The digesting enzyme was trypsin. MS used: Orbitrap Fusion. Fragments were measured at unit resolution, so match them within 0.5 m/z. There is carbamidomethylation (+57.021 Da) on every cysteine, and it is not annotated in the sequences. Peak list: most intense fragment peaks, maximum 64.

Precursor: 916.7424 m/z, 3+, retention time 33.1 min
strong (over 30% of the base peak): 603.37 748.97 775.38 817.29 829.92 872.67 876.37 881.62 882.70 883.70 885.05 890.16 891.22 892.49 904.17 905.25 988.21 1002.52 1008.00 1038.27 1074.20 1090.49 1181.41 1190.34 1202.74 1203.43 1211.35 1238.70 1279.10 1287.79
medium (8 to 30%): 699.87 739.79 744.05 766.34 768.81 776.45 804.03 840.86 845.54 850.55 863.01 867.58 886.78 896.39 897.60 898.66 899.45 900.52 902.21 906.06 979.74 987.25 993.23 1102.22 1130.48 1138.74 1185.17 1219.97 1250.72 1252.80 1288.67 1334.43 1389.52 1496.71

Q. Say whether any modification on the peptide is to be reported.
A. No, nothing to report.

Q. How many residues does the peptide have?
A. Peptide length = 22 residues.

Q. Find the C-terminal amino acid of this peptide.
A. Arginine, symbol R.

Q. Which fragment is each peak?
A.
603.37,y_5
748.97,y_12^2
775.38,y_7
776.45,y_7 13C
829.92,b_13^2
886.78,y_14^2
987.25,b_15^2
1038.27,b_16^2
1090.49,y_9
1130.48,y_18^2
1202.74,b_19^2
1287.79,b_21^2
1496.71,y_12

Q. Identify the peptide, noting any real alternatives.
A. QETMKDENLYYNEWETAEEAVR [0.99]

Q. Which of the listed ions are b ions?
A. b13, b15, b16, b19 and b21.